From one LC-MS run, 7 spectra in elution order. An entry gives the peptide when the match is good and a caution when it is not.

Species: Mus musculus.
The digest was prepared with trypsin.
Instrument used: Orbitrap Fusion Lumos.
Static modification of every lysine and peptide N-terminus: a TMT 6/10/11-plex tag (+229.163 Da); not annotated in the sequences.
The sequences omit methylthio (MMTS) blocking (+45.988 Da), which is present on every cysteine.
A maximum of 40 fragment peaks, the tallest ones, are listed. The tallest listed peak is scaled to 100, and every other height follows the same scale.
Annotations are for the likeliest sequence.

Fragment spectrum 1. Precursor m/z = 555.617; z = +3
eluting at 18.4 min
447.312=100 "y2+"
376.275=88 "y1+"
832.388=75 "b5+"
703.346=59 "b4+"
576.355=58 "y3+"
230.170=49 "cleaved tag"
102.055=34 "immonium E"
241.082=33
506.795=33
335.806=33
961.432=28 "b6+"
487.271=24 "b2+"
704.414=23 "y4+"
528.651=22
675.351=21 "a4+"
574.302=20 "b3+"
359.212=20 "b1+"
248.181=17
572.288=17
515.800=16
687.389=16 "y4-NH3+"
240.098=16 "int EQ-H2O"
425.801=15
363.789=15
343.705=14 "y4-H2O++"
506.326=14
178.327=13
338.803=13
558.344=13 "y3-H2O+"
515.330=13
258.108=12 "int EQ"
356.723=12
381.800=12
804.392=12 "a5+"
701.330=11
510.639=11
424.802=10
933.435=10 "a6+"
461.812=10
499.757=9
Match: EQSEEEQEAK - 75%; alternatively another sequence or form - 25%
Neutral mass: 1663.829 Da

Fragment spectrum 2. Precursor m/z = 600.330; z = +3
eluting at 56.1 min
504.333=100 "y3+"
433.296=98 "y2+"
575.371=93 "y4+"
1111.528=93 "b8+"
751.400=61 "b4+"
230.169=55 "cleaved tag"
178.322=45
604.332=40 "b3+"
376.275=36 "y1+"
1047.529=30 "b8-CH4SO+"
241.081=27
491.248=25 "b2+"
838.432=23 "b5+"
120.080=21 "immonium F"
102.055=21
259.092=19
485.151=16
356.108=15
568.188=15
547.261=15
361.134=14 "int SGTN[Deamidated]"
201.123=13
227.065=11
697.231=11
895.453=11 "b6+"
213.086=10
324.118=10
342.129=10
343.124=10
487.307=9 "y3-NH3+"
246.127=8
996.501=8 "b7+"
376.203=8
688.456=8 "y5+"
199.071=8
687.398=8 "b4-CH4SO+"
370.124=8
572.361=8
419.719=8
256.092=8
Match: NM[Oxidation]LFSGTN[Deamidated]IAAGK - 98%
Bonds covered: 11 of 12
Neutral mass: 1797.968 Da
Order taken from the database: N1-M2

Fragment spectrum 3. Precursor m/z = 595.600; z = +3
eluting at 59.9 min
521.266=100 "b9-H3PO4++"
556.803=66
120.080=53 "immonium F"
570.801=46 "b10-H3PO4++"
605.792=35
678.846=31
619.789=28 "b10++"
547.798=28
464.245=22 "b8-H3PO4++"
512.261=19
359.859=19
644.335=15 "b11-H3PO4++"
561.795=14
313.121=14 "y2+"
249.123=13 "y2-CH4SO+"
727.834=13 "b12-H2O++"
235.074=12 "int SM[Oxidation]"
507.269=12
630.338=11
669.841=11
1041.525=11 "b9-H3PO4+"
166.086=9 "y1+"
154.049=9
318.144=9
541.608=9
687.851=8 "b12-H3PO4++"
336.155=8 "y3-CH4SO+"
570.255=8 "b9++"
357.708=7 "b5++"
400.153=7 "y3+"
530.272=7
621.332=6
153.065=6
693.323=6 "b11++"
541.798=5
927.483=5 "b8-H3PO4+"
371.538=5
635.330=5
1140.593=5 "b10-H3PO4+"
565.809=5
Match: RAGAEGS[Phospho]SNVFSM[Oxidation]F - 60%; alternatively RAGAEGSS[Phospho]NVFSM[Oxidation]F - 40%
Localization is not certain.
Neutral mass: 1783.778 Da

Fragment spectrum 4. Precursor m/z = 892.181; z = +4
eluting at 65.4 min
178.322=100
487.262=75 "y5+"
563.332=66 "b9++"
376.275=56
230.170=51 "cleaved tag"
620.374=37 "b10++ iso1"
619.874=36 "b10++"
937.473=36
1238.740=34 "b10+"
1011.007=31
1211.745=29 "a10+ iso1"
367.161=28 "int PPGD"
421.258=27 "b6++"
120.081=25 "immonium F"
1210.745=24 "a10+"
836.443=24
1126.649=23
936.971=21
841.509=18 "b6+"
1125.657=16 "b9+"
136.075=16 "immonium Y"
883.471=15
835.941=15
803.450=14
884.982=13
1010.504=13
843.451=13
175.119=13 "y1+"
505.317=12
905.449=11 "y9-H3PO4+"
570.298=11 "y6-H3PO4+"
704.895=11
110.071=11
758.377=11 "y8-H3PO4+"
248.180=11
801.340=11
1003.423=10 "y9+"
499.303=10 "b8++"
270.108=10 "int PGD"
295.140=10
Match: RVALGDGVQLPPGDY[Phospho]STTPGGTLFSTT[Phospho]PGGTR via the M+1 peak - 30%; alternatively RVALGDGVQLPPGDYSTT[Phospho]PGGTLFSTT[Phospho]PGGTR via the M+1 peak - 25%; alternatively RVALGDGVQLPPGDYS[Phospho]TTPGGTLFSTT[Phospho]PGGTR via the M+1 peak - 15%; alternatively RVALGDGVQLPPGDYST[Phospho]TPGGTLFSTT[Phospho]PGGTR via the M+1 peak - 5%; alternatively another sequence or form - 25%
Localization is not certain.
Neutral mass: 3564.695 Da (M+1 peak)

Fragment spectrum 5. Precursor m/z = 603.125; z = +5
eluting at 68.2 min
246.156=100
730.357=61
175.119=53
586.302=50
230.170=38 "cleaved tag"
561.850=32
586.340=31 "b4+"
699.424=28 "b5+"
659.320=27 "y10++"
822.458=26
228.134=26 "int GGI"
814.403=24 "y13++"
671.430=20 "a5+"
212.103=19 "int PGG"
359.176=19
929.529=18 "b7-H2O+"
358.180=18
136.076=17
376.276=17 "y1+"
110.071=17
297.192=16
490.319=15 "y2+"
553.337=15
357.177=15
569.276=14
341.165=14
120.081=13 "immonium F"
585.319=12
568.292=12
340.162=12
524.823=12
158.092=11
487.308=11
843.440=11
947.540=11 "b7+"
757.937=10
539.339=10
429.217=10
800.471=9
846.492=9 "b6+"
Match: GEGILFTLPGGIPGRDPN[Deamidated]ANNSNNK - 25%; alternatively GEGILFTLPGGIPGRDPNANNSN[Deamidated]NK - 25%; alternatively GEGILFTLPGGIPGRDPNAN[Deamidated]NSNNK - 20%; alternatively GEGILFTLPGGIPGRDPNANN[Deamidated]SNNK - 15%; alternatively another sequence or form - 15%
Localization is not certain.
Neutral mass: 3010.589 Da

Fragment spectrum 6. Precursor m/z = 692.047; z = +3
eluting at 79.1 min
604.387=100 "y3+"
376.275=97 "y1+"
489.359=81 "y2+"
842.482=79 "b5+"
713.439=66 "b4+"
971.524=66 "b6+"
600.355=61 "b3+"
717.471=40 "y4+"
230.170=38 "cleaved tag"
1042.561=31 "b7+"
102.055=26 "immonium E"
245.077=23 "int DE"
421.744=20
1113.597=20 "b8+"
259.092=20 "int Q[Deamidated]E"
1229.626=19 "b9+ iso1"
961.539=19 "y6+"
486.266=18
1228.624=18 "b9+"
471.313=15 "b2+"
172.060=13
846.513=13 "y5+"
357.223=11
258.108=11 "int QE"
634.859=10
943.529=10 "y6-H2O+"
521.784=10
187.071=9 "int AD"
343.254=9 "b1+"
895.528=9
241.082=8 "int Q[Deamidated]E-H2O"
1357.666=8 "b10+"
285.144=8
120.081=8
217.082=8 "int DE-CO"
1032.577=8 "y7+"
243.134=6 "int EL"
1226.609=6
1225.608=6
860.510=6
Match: LQELQ[Deamidated]EAADELDLK - 99%
Bonds covered: 13 of 13
Neutral mass: 2073.119 Da
Order taken from the database: none

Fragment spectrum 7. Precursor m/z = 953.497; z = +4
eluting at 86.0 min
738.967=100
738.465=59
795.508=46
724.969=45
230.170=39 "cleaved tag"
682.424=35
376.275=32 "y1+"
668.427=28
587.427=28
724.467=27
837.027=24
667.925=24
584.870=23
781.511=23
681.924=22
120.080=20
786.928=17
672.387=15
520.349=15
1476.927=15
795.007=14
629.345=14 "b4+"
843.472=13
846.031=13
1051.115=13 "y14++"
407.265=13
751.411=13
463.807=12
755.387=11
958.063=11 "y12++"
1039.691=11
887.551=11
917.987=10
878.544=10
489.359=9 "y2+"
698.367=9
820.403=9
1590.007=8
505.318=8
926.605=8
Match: AQEACGPLEM[Oxidation]DSALSVVQNLEKDLQEIK via the M+3 peak - 55%; alternatively another sequence or form - 45%
Neutral mass: 3809.959 Da (M+3 peak)